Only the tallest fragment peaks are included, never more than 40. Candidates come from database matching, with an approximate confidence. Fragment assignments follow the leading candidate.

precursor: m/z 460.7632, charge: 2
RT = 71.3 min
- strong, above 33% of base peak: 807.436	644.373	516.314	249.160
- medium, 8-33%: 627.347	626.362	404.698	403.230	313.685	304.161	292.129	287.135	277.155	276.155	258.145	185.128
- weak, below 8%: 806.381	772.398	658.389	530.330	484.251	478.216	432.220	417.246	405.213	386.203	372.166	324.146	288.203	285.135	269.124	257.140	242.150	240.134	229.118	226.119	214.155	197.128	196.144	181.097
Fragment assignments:
* 214.155 = internal QI-CO
* 229.118 = internal VE
* 242.150 = internal QI
* 249.160 = a2+
* 277.155 = b2+
* 287.135 = y2-NH3+
* 292.129 = internal YQ
* 304.161 = y2+
* 313.685 = y5-H2O++
* 386.203 = y3-NH3+
* 403.230 = y3+
* 405.213 = b3+
* 516.314 = y4+
* 626.362 = y5-H2O+
* 627.347 = y5-NH3+
* 644.373 = y5+
* 807.436 = y6+
Suggested sequence: IYQIVER
Confidence: 0.99
Molecular formula: C42H69N11O12
Calculated monoisotopic mass: 919.5127 Da
Precursor error: -0.9 ppm
Bond coverage: 5 of 6
Protein match: Uncharacterized protein (CT2147, Q8KAK9)
Taxon: Chlorobaculum tepidum
Order not shown by the fragments: E6-R7

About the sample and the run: The biological source of the sample is Chlorobaculum tepidum TLS. Sample conditions: material: whole cell lysate; time: 20 hours post incubation. Peptides were produced with trypsin as the protease. Ions fragmented via HCD.